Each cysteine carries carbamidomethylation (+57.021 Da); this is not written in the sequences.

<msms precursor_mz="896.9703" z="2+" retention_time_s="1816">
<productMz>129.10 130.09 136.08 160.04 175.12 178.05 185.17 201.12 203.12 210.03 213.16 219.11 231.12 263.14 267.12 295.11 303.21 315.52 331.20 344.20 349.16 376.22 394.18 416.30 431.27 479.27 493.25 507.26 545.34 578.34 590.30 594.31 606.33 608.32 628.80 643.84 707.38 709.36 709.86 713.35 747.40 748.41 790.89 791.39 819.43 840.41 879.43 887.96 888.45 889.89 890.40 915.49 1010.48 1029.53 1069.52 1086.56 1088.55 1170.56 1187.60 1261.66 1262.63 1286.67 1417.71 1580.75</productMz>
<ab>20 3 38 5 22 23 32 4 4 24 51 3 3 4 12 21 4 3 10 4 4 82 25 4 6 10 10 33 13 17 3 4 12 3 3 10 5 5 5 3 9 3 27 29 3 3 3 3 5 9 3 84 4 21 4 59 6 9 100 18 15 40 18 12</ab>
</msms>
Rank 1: LVYMVTGNPASDEIKR
Estimated probability: 0.99
Calculated mass: 1791.9189 Da; Precursor mass error: +4.0 ppm; Explained intensity: 79%; Cleavages seen: 12 of 15; Source protein: von Willebrand factor (VWF, P04275); Protein's organism: Homo sapiens; Observed mass: 1791.926 Da; Residues the ladder does not order: L1-V2, P9-A10, S11-D12
Peaks accounted for: Y immonium at 136.08 | y(1)+ at 175.12 | a(2)+ at 185.17 | internal-VT at 201.12 | internal-MV-CO at 203.12 | b(2)+ at 213.16 | internal-MV at 231.12 | internal-VY at 263.14 | internal-YM-CO at 267.12 | internal-YM at 295.11 | y(2)+ at 303.21 | b(3)+ at 376.22 | internal-VYM at 394.18 | y(3)+ at 416.30 | a(4)+ at 479.27 | b(4)+ at 507.26 | y(4)+ at 545.34 | a(5)+ at 578.34 | y(11)++ at 594.31 | b(5)+ at 606.33 | y(12)++ at 643.84 | b(6)+ at 707.38 | y(13)++ at 709.36 | y(13)++ 13C at 709.86 | y(6)+ at 747.40 | y(14)++ at 790.89 | y(14)++ 13C at 791.39 | precursor-H2O++ at 887.96 | precursor-NH3++ at 888.45 | y(8)+ at 915.49 | y(9)+ at 1029.53 | y(10)+ at 1086.56 | y(11)+ at 1187.60 | y(12)+ at 1286.67 | y(13)+ at 1417.71

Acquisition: This one is from Homo sapiens. Conditions of this sample: strain: HUVEC; material: endothelial cell lysate immunoprecipitate; treatment: untreated; time: 0 min; extract: control IP (mouse IgG); method: nanoLC-MS/MS Q Exactive, label-free DDA. Fragmentation method: HCD.